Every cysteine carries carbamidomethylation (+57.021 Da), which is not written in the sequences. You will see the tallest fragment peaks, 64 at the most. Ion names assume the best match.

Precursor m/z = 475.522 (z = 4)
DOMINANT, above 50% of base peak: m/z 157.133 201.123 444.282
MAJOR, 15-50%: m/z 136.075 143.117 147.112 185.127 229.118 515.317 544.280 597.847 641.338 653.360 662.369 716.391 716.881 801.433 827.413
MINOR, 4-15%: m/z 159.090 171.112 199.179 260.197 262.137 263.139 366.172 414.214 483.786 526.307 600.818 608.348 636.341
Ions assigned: y1 (147.112), y2 (260.197), y4 (444.282), y5 (515.317), y11²⁺ (608.348), y13²⁺ (716.391), y15²⁺ (801.433), b2 (185.127), b11²⁺ (600.818), b12²⁺ (636.341), a2 (157.133), internal-IG-CO (143.117), internal-IG (171.112), internal-LS (201.123)
Potential peptides:
1. ALIGLSEHHLEAIAPSLK (confidence 0.99)
Explained intensity: 62% | Cleavages seen: 10 of 17 | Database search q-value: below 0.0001 | Measured neutral mass: 1898.059 Da | Order not fixed by the main ion series: A1-L2, G4-L5, S6-E7, H8-E11, P15-S16

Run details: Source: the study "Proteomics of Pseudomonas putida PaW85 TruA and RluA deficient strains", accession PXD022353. The specimen is from Pseudomonas putida KT2440. Sample details: strain: PaW85 (KT2440 isogenic); material: whole cells; genotype: rluA deletion; medium: M9 glucose + casamino acids; time: mid-log phase. Digest: trypsin. The peptides were measured on LTQ Orbitrap XL.